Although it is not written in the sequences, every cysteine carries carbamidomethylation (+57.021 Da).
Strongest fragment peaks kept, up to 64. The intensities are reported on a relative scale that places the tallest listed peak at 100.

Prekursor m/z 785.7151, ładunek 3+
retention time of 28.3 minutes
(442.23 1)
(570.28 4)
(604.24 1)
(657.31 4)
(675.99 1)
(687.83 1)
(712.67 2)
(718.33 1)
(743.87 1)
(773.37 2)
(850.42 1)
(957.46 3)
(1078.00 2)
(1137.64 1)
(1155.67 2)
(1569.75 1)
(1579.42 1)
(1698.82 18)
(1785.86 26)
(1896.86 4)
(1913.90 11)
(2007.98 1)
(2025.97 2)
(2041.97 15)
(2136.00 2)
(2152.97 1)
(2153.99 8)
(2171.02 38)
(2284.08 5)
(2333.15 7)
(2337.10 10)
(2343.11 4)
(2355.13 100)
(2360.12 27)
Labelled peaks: y_13 2+ = 743.87, y_15 = 1698.82, y_16 = 1785.86, y_17 = 1913.90, y_17 2+ = 957.46, y_18 = 2041.97, y_19 = 2171.02, y_20 = 2284.08, b_4 = 442.23, b_5 = 570.28, b_6 = 657.31, y_17-NH3 = 1896.86, y_19-H2O = 2152.97, y_19-NH3 = 2153.99, parent = 2355.13
Potential peptides:
#1 AIEQQSPDIAQGLHYDEALEK (strong)
Mods: none | Formula: C102H159N27O37 | Calculated monoisotopic mass: 2354.1390 Da | Mass error: -6.6 ppm | Intensity explained: 77% | Protein: S-adenosylmethionine synthase (PDIGIT_LOCUS8269, A0A9W4UFV8) | Location: 105-125 | Protein's organism: Periconia digitata | Observed mass: 2354.123 Da | Stretches of unproven order: P7-D8, I9-K21

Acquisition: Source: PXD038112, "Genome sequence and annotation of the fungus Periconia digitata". The sample originates from Periconia digitata. Recorded for this sample: strain: Y3 (CNCM I-4278); material: mycelium. Protease: trypsin. The instrument used was timsTOF Pro.